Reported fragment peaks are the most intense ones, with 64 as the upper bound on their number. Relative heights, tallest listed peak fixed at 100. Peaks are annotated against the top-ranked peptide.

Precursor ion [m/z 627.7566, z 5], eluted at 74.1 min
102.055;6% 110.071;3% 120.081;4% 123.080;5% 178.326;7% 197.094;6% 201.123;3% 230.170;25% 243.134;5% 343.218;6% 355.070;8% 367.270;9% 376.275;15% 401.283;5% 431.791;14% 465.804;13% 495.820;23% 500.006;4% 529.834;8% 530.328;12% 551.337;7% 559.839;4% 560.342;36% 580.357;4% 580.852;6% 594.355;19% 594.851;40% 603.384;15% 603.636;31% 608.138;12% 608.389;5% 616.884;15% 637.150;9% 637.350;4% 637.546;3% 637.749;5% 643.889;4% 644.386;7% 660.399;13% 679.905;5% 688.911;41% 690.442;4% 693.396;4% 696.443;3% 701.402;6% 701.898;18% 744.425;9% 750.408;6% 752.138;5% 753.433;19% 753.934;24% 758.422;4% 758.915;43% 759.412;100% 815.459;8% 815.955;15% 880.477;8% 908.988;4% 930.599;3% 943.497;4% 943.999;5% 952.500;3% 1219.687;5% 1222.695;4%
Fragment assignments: 376.28 -> y(1); 367.27 -> y(2) 2+; 431.79 -> y(3) 2+; 495.82 -> y(4) 2+; 560.34 -> y(5) 2+; 616.88 -> y(6) 2+; 660.40 -> y(7) 2+; 688.91 -> y(8) 2+; 753.43 -> y(9) 2+; 401.28 -> b(3) 2+; 930.60 -> b(4); 465.80 -> b(4) 2+; 529.83 -> b(5) 2+; 594.36 -> b(6) 2+; 643.89 -> b(7) 2+; 701.40 -> b(8) 2+; 758.92 -> b(9) 2+; 815.46 -> b(10) 2+; 551.34 -> y(5)-H2O 2+; 679.91 -> y(8)-H2O 2+; 744.43 -> y(9)-H2O 2+; 750.41 -> b(9)-NH3 2+; 943.50 -> b(13)-NH3 2+; 201.12 -> internal SL; 243.13 -> internal LE; 102.06 -> imm(E); 230.17 -> intact tag; 753.93 -> y(9) 2+ 13C; 815.96 -> b(10) 2+ 13C; 944.00 -> b(13)-NH3 2+ 13C
Candidate: (tmt)-TK(tmt)LEQQ(deam)VDDLEGSLEQEK(tmt)K(tmt)
Confidence: moderate, 65%
Not ruled out: (tmt)-TK(tmt)LEQ(deam)QVDDLEGSLEQEK(tmt)K(tmt) (very weak, 35%)
Localization is not certain.

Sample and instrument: The sample was taken from Mus musculus. Proteins were subjected to digestion with trypsin. Spectra were acquired on Orbitrap Fusion Lumos.